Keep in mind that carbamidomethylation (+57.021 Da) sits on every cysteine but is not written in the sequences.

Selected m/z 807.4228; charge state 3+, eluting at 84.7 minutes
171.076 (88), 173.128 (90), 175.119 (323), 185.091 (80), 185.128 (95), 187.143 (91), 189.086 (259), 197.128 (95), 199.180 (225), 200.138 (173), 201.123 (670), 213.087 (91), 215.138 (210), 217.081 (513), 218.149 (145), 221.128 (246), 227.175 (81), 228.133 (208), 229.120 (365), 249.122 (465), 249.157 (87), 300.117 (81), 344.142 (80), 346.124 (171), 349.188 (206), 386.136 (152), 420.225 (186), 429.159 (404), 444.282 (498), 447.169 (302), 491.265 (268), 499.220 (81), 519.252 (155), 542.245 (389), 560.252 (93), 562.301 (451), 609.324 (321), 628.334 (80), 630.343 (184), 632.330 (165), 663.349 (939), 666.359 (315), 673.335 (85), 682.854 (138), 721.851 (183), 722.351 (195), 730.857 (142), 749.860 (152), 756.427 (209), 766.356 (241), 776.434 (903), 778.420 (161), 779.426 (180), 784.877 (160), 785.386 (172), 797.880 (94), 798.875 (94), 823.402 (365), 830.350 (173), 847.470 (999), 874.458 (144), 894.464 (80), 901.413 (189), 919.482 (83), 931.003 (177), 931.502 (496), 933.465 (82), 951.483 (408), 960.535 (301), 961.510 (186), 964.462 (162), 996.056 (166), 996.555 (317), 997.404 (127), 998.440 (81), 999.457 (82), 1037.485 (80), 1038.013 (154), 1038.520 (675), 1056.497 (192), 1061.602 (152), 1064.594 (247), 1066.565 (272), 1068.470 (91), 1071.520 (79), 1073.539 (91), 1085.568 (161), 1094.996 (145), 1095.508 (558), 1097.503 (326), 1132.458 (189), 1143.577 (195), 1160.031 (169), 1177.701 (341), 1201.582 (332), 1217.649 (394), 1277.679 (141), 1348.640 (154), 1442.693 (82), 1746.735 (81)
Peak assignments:
218.149	y2 +AK
349.188	y3 +M
420.225	y4 +A
491.265	y5 +A
562.301	y6 +A
663.349	y7 +T
776.434	y8 +L
847.470	y9 +A
1061.602	y11 +TL
1277.679	y13 +SE
874.458	y17++
931.003	y18++ +L
217.081	b2 +SE
346.124	b3 +E
447.169	b4 +T
560.252	b5 +I
673.335	b6 +L
1143.577	b10
730.857	b13++ +SET
200.138	y2-H2O
201.123	y2-NH3
630.343	y13-H2O++
429.159	b4-H2O
542.245	b5-H2O
1442.693	b13-H2O
721.851	b13-H2O++
722.351	b13-NH3++
189.086	a2
Peptide: SEETILNDKLSETLALTAAAMAK (99%)
Formula: C103H178N26O38S | Mass error: -2.1 ppm | Intensity explained: 38% | Bonds covered: 16 of 22 | Organism: Nasonia vitripennis | Measured neutral mass: 2419.247 Da | Residues the ladder does not order: S1-E2, N7-L10, S11-E12, A22-K23

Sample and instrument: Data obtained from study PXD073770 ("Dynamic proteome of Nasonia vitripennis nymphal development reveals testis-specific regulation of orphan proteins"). Species of origin: Nasonia vitripennis. Protein cleavage by trypsin. Acquisition instrument: Q Exactive HF.